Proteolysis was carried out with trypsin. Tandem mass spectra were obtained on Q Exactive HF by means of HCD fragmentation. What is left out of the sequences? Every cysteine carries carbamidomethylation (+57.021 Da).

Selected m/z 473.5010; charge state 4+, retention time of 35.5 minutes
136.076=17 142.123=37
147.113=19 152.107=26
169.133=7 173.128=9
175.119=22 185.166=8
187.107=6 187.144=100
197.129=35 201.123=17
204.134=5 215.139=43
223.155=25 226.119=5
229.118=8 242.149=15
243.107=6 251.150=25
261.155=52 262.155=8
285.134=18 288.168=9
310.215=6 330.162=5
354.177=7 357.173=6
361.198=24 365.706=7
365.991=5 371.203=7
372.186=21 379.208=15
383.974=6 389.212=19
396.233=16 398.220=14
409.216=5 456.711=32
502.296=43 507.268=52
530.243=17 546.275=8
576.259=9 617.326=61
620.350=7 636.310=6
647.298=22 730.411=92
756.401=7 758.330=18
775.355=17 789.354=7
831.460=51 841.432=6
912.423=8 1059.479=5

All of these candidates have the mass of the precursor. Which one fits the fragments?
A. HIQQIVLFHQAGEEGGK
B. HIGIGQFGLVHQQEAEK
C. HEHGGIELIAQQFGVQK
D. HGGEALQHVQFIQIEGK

A, sequence HIQQIVLFHQAGEEGGK.

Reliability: high, 99%
What each peak is: 147.11 = y1; 204.13 = y2; 261.16 = y3; 576.26 = y6; 647.30 = y7; 775.36 = y8; 912.42 = y9; 456.71 = y9^2; 1059.48 = y10; 530.24 = y10^2; 251.15 = b2; 379.21 = b3; 507.27 = b4; 620.35 = b5; 187.11 = y2-17; 372.19 = y4-18; 758.33 = y8-17; 361.20 = b3-18; 223.16 = a2; 398.22 = int. LFH